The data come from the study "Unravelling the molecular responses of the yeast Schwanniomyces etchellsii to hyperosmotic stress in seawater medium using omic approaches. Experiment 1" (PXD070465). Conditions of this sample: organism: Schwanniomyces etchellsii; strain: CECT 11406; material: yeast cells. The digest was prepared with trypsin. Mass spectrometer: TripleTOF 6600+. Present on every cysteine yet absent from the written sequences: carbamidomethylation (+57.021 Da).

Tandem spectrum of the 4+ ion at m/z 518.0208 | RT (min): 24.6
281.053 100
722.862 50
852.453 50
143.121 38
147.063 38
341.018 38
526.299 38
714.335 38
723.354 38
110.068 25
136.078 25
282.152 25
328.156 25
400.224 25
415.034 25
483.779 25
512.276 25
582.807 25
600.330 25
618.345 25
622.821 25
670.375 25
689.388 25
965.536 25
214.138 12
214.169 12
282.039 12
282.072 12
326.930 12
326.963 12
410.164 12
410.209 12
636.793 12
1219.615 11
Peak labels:
y5: 618.345
y6: 689.388
y7: 852.453
y8: 965.536
y12++: 722.862
b4: 328.156
b6: 526.299
y3-H2O: 400.224
y12-NH3++: 714.335
b5-NH3: 410.209
immonium Y: 136.078
Top hit: GAQAVVVNSDYLYASLDKR (probable)
Modified residues: none | Chemical formula: C91H145N25O30 | Precursor error: -2.3 ppm | Explained intensity: 37% | Cleavages seen: 7 of 18 | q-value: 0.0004 | Order taken from the database: G1-A4, N8-Y11, S15-R19